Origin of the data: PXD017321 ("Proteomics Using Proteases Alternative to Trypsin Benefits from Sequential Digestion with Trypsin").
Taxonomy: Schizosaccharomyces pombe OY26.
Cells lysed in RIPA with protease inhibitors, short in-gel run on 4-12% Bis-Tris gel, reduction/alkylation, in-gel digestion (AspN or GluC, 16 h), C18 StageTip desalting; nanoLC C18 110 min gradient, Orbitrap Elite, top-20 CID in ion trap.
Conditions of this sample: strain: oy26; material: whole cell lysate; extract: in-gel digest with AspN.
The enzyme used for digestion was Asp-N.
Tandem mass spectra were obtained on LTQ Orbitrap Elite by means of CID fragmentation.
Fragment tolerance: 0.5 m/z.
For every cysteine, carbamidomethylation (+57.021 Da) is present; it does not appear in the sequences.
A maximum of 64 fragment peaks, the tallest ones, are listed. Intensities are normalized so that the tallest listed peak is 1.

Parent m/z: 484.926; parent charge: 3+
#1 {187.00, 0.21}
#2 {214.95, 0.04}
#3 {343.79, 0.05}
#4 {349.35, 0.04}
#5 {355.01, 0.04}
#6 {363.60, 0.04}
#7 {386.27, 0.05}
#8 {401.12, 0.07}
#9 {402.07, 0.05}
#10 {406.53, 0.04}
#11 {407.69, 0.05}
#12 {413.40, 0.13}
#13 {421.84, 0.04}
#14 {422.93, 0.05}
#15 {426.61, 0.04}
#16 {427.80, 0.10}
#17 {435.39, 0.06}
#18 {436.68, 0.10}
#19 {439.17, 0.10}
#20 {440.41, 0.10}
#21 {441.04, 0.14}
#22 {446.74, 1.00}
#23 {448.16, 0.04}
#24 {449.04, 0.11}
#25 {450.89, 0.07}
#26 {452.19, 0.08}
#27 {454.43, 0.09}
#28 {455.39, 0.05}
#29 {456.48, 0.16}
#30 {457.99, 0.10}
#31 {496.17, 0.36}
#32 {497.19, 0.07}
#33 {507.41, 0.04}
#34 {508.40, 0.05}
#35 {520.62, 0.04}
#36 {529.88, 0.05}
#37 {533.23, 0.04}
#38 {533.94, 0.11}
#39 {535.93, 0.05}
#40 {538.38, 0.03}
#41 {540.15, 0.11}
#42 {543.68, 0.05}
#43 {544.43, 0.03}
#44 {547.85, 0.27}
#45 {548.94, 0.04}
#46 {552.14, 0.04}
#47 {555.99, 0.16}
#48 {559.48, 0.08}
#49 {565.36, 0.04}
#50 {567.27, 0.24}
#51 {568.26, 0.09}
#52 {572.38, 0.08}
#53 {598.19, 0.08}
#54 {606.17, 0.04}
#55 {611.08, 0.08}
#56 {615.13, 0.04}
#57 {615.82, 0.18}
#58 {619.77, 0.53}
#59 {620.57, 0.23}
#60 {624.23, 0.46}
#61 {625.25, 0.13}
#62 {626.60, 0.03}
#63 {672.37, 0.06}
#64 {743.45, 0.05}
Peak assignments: 439.17 = y3 +TYR, 496.17 = y4 +G, 567.27 = y5 +A, 624.23 = y6 +G, 555.99 = y10^2, 619.77 = y11^2 +K, 446.74 = y12^3 +V, 214.95 = b2 +DV, 187.00 = a2, 497.19 = y4 13C, 568.26 = y5 13C, 625.25 = y6 13C
Peptide call: DVKKMNLGAGTYR, 99%
Mods: none; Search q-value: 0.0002; Protein: Aspartate aminotransferase, mitochondrial (SPBC725.01, O94320); Species: Schizosaccharomyces pombe; Measured neutral mass: 1451.756 Da